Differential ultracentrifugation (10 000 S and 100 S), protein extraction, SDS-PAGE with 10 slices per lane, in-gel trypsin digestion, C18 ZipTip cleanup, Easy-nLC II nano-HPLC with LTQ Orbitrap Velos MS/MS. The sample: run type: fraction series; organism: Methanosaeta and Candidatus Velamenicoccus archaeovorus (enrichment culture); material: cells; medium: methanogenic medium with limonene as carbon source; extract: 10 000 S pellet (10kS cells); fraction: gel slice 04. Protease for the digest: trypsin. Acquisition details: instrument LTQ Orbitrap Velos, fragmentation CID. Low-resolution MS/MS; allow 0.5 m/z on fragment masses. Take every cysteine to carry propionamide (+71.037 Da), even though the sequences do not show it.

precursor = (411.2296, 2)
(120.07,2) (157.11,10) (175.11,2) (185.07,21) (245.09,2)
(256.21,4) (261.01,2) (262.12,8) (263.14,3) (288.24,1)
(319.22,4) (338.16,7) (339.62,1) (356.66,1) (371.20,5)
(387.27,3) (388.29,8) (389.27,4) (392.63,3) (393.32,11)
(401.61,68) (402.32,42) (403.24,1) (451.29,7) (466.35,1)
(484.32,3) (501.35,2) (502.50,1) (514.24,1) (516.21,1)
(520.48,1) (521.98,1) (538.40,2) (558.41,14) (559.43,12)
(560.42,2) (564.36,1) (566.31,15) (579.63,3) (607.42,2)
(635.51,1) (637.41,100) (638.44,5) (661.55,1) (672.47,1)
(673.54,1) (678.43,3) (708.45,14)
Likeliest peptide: LAADIYR (almost certain)
Molecular formula: C37H60N10O11
Explained intensity: 58%
Observed mass: 820.445 Da
Order not fixed by the main ion series: Y6-R7
Fragment assignments: {"y5": 637.41, "precursor-H2O^2+": 402.32, "b2": 185.07, "y4": 566.31, "y6": 708.45, "a2 or y1-H2O": 157.11, "y3": 451.29, "y2": 338.16, "b4": 371.20, "y5 13C": 638.44, "y5^2+": 319.22, "b3": 256.21, "b5": 484.32}